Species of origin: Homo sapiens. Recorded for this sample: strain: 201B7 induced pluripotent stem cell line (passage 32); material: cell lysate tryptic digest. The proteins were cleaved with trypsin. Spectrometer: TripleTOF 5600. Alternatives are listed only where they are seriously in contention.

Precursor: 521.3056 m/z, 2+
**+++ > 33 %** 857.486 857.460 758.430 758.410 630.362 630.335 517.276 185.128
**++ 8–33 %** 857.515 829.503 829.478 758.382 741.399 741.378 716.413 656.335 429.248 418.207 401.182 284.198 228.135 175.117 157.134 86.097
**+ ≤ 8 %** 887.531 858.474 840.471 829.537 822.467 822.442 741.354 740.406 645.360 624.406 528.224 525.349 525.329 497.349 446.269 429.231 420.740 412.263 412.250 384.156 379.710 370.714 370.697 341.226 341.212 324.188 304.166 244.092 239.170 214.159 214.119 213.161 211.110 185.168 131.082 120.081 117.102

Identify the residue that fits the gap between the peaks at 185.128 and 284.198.
That is a gap of 99.070, so it matches valine (V) (residue mass 99.068).

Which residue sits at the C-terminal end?
The residue is arginine (R).

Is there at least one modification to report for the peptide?
No modification to report.

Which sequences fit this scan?
AIVQLVNER
ID confidence: 0.99
Runners-up: none

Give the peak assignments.
175.12	y1
304.17	y2
418.21	y3
517.28	y4
630.36	y5
758.41	y6
379.71	y6++
857.49	y7
429.25	y7++
185.13	b2
284.20	b3
412.25	b4
525.35	b5
624.41	b6
401.18	y3-NH3
740.41	y6-H2O
741.40	y6-NH3
840.47	y7-NH3
420.74	y7-NH3++
157.13	a2
497.35	a5
213.16	internal-IV
214.12	internal-VN
228.14	internal-VQ
244.09	internal-NE
86.10	imm. L/I

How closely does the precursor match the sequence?
m/z (calc) = 521.3062; error = -1.1 ppm.

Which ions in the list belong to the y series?
y1, y2, y3, y4, y5, y6 and y7.

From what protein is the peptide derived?
Platelet-activating factor acetylhydrolase IB subunit alpha1 (PAFAH1B3, Q15102), residues 119 to 127.

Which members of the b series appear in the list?
b2, b3, b4, b5 and b6.